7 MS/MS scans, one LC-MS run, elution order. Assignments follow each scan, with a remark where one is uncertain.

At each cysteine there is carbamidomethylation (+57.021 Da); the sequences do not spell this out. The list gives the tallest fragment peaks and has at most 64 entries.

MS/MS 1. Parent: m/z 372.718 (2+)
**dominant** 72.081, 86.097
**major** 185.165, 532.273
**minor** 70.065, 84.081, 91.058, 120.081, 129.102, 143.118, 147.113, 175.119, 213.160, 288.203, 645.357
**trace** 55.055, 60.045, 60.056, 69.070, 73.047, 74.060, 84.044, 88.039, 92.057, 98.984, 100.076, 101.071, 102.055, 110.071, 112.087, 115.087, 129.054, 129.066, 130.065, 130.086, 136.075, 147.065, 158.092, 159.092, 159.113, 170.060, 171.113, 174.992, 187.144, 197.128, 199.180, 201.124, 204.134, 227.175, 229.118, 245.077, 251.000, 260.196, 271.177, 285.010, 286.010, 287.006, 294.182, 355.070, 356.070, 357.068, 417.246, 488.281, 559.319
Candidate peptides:
- VAQDALK - 0.30
Fragment ions: 86.097 imm(L/I); 72.081 imm(V); 147.113 y1; 645.357 y6; 143.118 a2; 129.102 y1-H2O; 84.081 imm(K-NH3); 130.086 y1-NH3; 171.113 b2; 101.071 imm(Q); 84.044 imm(Q-NH3); 260.196 y2; 271.177 a3; 88.039 imm(D)

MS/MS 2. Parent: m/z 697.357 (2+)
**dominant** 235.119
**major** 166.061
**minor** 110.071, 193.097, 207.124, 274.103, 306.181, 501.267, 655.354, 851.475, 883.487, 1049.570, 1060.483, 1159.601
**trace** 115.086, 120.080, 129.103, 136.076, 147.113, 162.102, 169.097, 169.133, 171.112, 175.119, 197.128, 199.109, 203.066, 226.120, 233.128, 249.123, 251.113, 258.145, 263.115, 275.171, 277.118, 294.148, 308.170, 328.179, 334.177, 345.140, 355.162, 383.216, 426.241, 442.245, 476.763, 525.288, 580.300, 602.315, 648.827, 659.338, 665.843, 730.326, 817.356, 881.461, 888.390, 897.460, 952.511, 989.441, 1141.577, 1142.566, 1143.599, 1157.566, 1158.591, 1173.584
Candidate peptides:
- PHP[Oxidation]YPALTPEQK - 0.75
Fragment ions: 235.119 b2; 1159.601 y10; 110.071 imm(H); 207.124 a2; 501.267 y4; 883.487 y8; 199.109 int. TP; 129.103 y1-H2O; 580.300 y10^2+; 147.113 y1; 602.315 y5; 355.162 int. PEQ; 169.097 int. PA; 1141.577 y10-H2O; 275.171 y2; 442.245 y8^2+; 258.145 y2-NH3; 171.112 int. TP-CO; 648.827 y11^2+; 1142.566 y10-NH3; 277.118 int. P[Oxidation]Y; 251.113 int. HP[Oxidation]; 136.076 imm(Y); 659.338 int. P[Oxidation]YPALT; 249.123 int. P[Oxidation]Y-CO

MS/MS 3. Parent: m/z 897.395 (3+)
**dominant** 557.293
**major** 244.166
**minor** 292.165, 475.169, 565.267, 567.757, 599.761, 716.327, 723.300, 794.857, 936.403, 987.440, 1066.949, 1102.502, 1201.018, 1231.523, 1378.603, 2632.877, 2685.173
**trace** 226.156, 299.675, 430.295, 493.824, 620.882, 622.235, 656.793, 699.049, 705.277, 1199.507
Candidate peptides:
- YKDSAQKDDM[Oxidation]IFEDCGNVPSEPK with an M+1 precursor - 0.85
- YKDSAQ[Deamidated]KDDM[Oxidation]IFEDCGNVPSEPK - 0.05
Protein match: Sodium/potassium-transporting ATPase subunit beta-1 (Atp1b1, P14094)
Protein's organism: Mus musculus
Fragment ions for the leading candidate: 557.293 y5; 244.166 y2; 1231.523 y11; 1066.949 b18^2+; 1378.603 y12; 1102.502 y10; 292.165 b2; 987.440 y9; 599.761 b10^2+; 565.267 b5; 1199.507 y21^2+; 226.156 y2-H2O

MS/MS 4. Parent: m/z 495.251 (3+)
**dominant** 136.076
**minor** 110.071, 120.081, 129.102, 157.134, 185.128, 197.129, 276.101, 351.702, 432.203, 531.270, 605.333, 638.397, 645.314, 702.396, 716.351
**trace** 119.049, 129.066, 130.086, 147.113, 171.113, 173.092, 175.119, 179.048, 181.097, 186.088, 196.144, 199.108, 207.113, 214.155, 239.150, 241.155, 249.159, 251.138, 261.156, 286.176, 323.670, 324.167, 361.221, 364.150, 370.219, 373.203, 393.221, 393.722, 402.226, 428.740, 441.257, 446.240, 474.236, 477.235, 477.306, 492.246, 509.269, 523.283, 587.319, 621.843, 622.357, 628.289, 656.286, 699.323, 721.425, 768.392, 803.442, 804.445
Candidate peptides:
- KTFDLYANVRPC - 0.99
Protein match: Isocitrate dehydrogenase [NAD] subunit alpha, mitochondrial (Idh3a, Q9D6R2)
Protein's organism: Mus musculus
Fragment ions: 136.076 imm(Y); 605.333 b5; 645.314 y5; 716.351 y6; 276.101 y2; 432.203 y3; 531.270 y4; 120.081 imm(F); 768.392 b6; 492.246 b4; 699.323 y6-NH3; 186.088 int. AN; 628.289 y5-NH3; 441.257 int. ANVR; 179.048 y1; 474.236 b4-H2O; 477.235 b8^2+; 587.319 b5-H2O; 364.150 int. TFD; 370.219 int. NVR

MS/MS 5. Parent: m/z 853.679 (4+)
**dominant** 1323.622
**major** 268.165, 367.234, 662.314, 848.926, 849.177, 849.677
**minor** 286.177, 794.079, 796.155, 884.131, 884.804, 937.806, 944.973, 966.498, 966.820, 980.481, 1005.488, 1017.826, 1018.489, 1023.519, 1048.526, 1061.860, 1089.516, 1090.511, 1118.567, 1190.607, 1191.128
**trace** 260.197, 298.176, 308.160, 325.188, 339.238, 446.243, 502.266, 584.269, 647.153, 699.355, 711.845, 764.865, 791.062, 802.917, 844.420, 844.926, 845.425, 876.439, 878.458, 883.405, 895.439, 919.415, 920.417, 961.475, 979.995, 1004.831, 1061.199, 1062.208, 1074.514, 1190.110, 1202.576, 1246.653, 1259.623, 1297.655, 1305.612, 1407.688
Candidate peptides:
- QTIGNSCGTIGLIHAVANNQ[Ammonia-loss]DKLEFEDGSVLK - 0.25
- QTIGNSCGTIGLIHAVANN[Ammonia-loss]QDKLEFEDGSVLK - 0.25
- QTIGNSCGTIGLIHAVAN[Ammonia-loss]NQDKLEFEDGSVLK - 0.25
Fragment ions for the leading candidate: 849.177 precursor-H2O^4+; 966.820 y27^3+; 1023.519 y9; 1005.488 y9-H2O; 980.481 y18^2+; 1190.607 y22^2+; 1089.516 b11; 1118.567 y10-H2O; 937.806 y26^3+; 1018.489 b29^3+; 944.973 y17^2+; 794.079 y22^3+; 895.439 y16^2+; 876.439 y8-H2O; 1259.623 b24^2+; 260.197 y2; 1004.831 y28^3+; 1297.655 y24^2+; 1246.653 y11-H2O; 1202.576 b12; 584.269 b6-NH3; 961.475 b19^2+; 802.917 b16-H2O^2+; 325.188 b3-H2O; 1074.514 b21^2+

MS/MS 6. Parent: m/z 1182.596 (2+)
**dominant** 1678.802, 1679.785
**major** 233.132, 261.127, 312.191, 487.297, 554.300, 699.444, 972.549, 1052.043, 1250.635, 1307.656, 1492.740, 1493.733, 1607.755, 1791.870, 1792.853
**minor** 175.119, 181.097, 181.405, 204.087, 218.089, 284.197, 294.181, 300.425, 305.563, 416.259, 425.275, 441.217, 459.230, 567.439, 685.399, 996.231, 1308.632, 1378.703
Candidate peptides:
- M[Oxidation]LPTIIADNAGYDSADLVAQLR with an M+1 precursor - 0.90
Protein match: T-complex protein 1 subunit beta (Cct2, P80314)
Protein's organism: Mus musculus
Fragment ions: 1678.802 y16; 1307.656 y12; 1607.755 y15; 1791.870 y17; 312.191 int. LPT; 1493.733 y14 isotope; 1492.740 y14; 699.444 y6; 487.297 y4; 233.132 a2; 972.549 y9; 1052.043 y20^2+; 1250.635 y11; 261.127 b2; 554.300 b5-H2O; 1378.703 y13; 441.217 b4-H2O; 685.399 b6; 294.181 b3-CH4SO; 425.275 int. LPTI; 175.119 y1; 416.259 y3; 459.230 b4; 284.197 int. LVA

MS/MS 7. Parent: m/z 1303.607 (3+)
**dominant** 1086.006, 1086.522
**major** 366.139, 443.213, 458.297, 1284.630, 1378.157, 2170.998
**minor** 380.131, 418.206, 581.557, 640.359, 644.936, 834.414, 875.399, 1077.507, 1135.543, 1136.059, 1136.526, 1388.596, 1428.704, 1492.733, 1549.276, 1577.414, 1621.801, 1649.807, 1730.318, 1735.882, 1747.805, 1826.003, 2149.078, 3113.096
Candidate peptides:
- TMM[Oxidation]ACGGSIQTSVN[Deamidated]ALVPDVLGHCQVFEETQIGGER - 0.30
- TM[Oxidation]MACGGSIQTSVN[Deamidated]ALVPDVLGHCQVFEETQIGGER - 0.25
- TM[Oxidation]MACGGSIQ[Deamidated]TSVNALVPDVLGHCQVFEETQIGGER - 0.10
Fragment ions for the leading candidate: 1086.006 y19^2+; 2170.998 y19; 1378.157 y25^2+; 1649.807 y31^2+; 1549.276 y28^2+; 1135.543 y20^2+; 1077.507 y19-NH3^2+; 1428.704 y26^2+; 1492.733 y27^2+; 380.131 b3; 418.206 y4

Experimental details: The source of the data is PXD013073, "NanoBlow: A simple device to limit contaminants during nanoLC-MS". Sample species: Mus musculus. Whole mouse brain lysed in SDC, reduced/alkylated, trypsin digested, HLB-SPE cleanup; Easy-nLC 1000 with 7 cm C18-AQ column, 12 or 120 min gradients, Q Exactive positive mode, top-15 DDA HCD. Recorded for this sample: material: brain tryptic digest; dose: 100 ng peptide injected. The digestion used trypsin. Spectra from Q Exactive, fragmentation method HCD.